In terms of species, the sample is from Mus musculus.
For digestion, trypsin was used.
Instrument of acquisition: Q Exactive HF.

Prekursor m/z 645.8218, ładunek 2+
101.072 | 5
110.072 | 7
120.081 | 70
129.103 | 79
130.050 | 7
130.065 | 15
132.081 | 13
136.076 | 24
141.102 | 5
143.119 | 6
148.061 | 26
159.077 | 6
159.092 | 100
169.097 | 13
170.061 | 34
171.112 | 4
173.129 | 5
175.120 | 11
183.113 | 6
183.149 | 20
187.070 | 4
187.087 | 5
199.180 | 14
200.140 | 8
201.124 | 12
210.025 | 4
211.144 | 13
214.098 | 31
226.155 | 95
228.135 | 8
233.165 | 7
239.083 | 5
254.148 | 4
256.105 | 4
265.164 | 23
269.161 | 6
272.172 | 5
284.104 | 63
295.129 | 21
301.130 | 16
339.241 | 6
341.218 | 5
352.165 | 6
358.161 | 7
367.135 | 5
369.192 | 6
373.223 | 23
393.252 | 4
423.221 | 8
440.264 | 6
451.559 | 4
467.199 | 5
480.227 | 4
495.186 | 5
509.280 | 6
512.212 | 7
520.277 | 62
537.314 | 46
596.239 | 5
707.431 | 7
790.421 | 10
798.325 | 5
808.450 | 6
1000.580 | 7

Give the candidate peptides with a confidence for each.
WNLDELPKFE [0.99]

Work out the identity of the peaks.
y1 148.061
y2 295.129
y3 423.221
y4 520.277
b2 301.130
y1-H2O 130.050
b2-NH3 284.104
b4-NH3 512.212
internal LPK 339.241
internal LDE 358.161
internal PKF 373.223
imm. F 120.081
imm. W 159.092

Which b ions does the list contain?
b2.

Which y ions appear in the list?
y1, y2, y3 and y4.